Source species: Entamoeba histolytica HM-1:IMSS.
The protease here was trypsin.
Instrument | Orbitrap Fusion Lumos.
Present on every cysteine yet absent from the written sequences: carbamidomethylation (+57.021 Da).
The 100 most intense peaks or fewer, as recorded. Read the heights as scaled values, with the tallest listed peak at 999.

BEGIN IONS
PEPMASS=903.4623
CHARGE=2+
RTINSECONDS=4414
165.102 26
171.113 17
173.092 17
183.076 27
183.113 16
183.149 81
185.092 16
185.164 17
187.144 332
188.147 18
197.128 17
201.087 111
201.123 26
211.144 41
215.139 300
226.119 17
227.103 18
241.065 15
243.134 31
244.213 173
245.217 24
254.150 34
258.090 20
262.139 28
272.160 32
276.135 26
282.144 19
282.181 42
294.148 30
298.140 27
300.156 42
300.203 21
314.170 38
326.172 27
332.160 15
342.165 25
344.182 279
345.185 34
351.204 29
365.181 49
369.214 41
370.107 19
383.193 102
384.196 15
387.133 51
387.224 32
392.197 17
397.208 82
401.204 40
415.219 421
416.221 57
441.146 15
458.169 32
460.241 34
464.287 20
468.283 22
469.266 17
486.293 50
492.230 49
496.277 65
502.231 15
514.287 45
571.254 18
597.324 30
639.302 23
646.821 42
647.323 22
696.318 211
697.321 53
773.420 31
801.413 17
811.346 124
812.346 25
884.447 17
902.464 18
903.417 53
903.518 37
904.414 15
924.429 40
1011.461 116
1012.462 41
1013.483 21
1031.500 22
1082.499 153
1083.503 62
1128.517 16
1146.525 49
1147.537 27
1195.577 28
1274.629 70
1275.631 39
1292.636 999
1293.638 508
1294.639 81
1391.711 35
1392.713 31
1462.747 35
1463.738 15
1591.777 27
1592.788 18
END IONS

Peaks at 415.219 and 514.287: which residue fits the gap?
Observed difference: 99.068. Matching residue: valine (V). Residue mass: 99.068.

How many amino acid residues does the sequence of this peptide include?
It has 17 residues.

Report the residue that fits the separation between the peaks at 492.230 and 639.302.
The step is 147.072; phenylalanine (F) has residue mass 147.068 and matches it.

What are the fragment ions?
262.14  y2
492.23  y4
639.30  y5
696.32  y6
811.35  y7
924.43  y8
1011.46  y9
1082.50  y10
1195.58  y11
1292.64  y12
646.82  y12²⁺
1391.71  y13
1462.75  y14
1591.78  y15
215.14  b2
344.18  b3
415.22  b4
514.29  b5
1274.63  y12-H2O
197.13  b2-H2O
326.17  b3-H2O
397.21  b4-H2O
496.28  b5-H2O
187.14  a2
387.22  a4
486.29  a5
171.11  internal AV
173.09  internal EA-CO
183.08  internal EA-H2O
183.11  internal SI-H2O
183.15  internal PI-CO
201.09  internal EA
201.12  internal SI
211.14  internal PI
243.13  internal IE
254.15  internal IAS-H2O
272.16  internal IAS
282.14  internal EAV-H2O
282.18  internal PIA
300.16  internal EAV
314.17  internal IEA
369.21  internal PIAS
597.32  internal PIASID
188.15  a2 iso1
345.19  b3 iso1
416.22  b4 iso1
647.32  y12²⁺ iso1
697.32  y6 iso1
812.35  y7 iso1
1012.46  y9 iso1
1083.50  y10 iso1
1275.63  y12-H2O iso1
1293.64  y12 iso1
1294.64  y12 iso2
1392.71  y13 iso1
1463.74  y14 iso1
1592.79  y15 iso1

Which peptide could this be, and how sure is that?
1. TIEAVPIASIDGFTEDK, probability 0.99

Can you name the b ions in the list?
b2, b3, b4 and b5.

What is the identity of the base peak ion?
You are looking at y12 at m/z 1292.636, which corresponds to the last 12 residues (PIASIDGFTEDK), charge 1+.

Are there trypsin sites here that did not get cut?
There are none.